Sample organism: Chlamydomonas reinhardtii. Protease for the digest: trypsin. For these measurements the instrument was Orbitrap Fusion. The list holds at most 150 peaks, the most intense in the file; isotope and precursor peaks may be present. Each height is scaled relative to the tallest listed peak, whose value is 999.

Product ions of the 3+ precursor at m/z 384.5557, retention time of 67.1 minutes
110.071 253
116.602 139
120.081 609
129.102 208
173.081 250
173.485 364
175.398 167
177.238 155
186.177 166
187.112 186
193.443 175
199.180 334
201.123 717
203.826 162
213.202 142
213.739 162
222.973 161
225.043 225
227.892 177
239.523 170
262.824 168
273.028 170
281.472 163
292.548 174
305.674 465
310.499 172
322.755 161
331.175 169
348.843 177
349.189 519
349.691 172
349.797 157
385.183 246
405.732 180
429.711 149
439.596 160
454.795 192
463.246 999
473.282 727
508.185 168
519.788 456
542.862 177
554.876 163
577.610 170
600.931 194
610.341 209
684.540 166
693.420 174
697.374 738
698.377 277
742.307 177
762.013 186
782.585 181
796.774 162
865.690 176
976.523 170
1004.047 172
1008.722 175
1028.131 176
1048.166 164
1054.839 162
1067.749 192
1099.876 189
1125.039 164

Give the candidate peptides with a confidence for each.
1. LLDLSHNALR (99%)

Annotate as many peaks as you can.
y4 473.282; y5 610.341; y5(2+) 305.674; y6 697.374; y6(2+) 349.189; y7(2+) 405.732; y8(2+) 463.246; y9(2+) 519.788; a2 199.180; imm. H 110.071; y6(2+) isotope 349.691; y6 isotope 698.377

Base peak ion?
It is y8(2+) at m/z 463.246: the last 8 residues (DLSHNALR), charge 2+.

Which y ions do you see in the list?
y4, y5, y6, y7, y8 and y9.

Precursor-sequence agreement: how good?
The computed m/z is 384.5559; the error is therefore -0.5 ppm.